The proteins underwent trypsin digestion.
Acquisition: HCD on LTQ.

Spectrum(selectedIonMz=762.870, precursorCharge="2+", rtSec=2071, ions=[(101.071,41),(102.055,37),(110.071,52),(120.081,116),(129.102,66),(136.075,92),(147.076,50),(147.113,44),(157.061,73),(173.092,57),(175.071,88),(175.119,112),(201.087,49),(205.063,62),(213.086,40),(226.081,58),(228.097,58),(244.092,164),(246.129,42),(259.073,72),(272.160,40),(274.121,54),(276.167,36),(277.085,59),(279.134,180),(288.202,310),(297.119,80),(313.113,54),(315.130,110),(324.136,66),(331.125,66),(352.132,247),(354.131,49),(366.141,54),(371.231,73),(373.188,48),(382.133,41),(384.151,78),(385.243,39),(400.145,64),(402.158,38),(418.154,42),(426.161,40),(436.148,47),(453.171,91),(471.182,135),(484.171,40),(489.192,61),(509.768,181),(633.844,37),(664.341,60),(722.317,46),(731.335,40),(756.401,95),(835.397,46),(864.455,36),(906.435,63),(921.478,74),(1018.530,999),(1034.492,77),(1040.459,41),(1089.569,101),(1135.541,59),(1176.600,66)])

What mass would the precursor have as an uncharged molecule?
Multiplying (m/z − 1.00728) by 2 gives a neutral mass of 1523.725 Da.

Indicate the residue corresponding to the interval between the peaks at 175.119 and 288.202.
The step is 113.083; leucine or isoleucine (L/I) has residue mass 113.084 and matches it.

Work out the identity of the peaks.
y1 = 175.12 | y2 = 288.20 | y5 = 664.34 | y7 = 864.46 | y8 = 921.48 | y9 = 1018.53 | y9²⁺ = 509.77 | y10 = 1089.57 | y11 = 1176.60 | b2 = 175.07 | b2-H2O = 157.06 | b3-H2O = 244.09 | b4-H2O = 331.13 | b5-H2O = 418.15 | b6-H2O = 489.19 | a2 = 147.08 | immonium F = 120.08

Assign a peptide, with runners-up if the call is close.
* SSSSSAPGSLNFDLR | 99%

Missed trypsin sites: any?
No missed sites.